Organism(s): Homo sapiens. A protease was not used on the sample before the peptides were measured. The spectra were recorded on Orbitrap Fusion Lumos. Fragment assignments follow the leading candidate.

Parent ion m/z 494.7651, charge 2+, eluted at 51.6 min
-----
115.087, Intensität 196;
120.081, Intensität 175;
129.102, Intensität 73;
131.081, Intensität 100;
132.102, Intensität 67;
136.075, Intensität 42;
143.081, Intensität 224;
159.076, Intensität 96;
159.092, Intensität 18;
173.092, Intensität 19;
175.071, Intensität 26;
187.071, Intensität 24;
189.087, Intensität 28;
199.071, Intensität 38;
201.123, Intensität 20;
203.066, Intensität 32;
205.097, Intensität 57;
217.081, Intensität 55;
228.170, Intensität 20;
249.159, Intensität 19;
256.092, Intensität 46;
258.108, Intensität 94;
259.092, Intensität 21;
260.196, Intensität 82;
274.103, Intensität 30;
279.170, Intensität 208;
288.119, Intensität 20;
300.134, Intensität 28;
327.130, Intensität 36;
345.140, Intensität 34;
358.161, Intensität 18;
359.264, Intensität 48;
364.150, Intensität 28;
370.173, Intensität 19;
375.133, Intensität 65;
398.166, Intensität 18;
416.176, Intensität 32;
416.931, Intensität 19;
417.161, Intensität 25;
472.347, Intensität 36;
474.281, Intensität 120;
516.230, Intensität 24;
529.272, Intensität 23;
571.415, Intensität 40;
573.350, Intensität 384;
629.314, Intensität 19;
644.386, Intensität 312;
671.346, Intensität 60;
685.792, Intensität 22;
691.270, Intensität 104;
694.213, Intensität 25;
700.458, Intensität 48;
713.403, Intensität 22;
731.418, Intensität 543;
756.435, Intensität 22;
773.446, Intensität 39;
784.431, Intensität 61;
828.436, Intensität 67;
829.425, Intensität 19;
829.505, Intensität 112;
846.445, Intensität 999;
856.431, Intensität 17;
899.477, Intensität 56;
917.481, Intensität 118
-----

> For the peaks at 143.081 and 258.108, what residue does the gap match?
The gap equals 115.027 and corresponds to aspartate (D), which has a residue mass of 115.027.

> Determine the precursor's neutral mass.
Subtract 1.00728 from the m/z and multiply the result by 2: 987.516 Da.

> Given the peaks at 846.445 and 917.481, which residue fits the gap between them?
The two peaks differ by 71.036; this matches alanine (A), residue mass 71.037.

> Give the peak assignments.
205.097: y1 +W
474.281: y3 +RL
573.350: y4 +V
644.386: y5 +A
731.418: y6 +S
846.445: y7 +D
917.481: y8 +A
143.081: b2 +AA
258.108: b3 +D
345.140: b4 +S
416.176: b5 +A
671.346: b7 +VR
784.431: b8 +L
713.403: y6-H2O
828.436: y7-H2O
829.425: y7-NH3
899.477: y8-H2O
327.130: b4-H2O
398.166: b5-H2O
115.087: a2
756.435: a8
175.071: internal DS-CO
187.071: internal AD
203.066: internal DS
256.092: internal ADS-H2O
274.103: internal ADS
159.092: W immonium

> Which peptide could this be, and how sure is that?
#1 AADSAVRLW	99%
Looks chimeric with: SAEEVIVKL (2+, m/z 494.29): y1 132.102, b2 159.076, y2 260.196, b3 288.119, y3 359.264, b4 417.161, y4 472.347, b5 516.230, y5 571.415, b6 629.314, y6 700.458, y7 829.505